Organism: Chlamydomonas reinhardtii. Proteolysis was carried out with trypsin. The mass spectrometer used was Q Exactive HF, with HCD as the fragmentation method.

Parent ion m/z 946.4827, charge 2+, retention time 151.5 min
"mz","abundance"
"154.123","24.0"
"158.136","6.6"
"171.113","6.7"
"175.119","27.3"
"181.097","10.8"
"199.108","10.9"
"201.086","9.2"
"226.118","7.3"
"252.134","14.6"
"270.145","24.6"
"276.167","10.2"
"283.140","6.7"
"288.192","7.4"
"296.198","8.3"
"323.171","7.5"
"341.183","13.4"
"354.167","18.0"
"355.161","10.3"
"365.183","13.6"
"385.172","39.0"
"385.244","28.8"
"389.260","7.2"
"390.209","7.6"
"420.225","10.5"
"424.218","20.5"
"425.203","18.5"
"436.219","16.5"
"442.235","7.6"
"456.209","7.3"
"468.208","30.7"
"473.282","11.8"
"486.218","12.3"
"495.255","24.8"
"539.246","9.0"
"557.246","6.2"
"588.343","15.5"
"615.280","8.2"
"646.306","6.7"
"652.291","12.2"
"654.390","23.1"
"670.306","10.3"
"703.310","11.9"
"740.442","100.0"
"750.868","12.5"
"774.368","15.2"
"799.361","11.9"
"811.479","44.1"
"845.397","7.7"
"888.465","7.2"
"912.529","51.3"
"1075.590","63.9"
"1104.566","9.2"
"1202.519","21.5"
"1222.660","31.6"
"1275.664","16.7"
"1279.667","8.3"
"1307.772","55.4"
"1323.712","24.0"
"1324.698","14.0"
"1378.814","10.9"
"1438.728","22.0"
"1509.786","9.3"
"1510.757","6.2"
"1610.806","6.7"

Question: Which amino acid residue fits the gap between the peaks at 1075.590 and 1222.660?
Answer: A difference of 147.070 is observed; it matches phenylalanine (F), residue mass 147.068.

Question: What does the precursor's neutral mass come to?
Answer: That works out to 1890.951 Da: (m/z − 1.00728) × 2.

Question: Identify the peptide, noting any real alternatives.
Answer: [Acetyl]-AAPTADTFYTAPGLGAGLR
Confidence: confident, 99%
Other candidates: nothing close

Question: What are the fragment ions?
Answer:
| m/z | ion |
|---|---|
| 740.442 | y8 |
| 1075.590 | y11 |
| 912.529 | y10 |
| 811.479 | y9 |
| 385.172 | internal-PTAD |
| 1222.660 | y12 |
| 175.119 | y1 |
| 270.145 | internal-APT |
| 1323.712 | y13 |
| 1438.728 | y14 |
| 436.219 | b5-H2O |
| 252.134 | internal-APT-H2O |
| 365.183 | b4-H2O |
| 341.183 | internal-APTA |
| 486.218 | internal-PTADT |
| 652.291 | b7-H2O |
| 799.361 | b8-H2O |
| 473.282 | y5 |
| 199.108 | internal-PT |
| 181.097 | internal-PT-H2O |
| 670.306 | b7 |
| 1509.786 | y15 |
| 226.118 | internal-APG |
| 171.113 | internal-GL |
| 1610.806 | y16 |

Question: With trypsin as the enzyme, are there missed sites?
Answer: Missed sites: 0.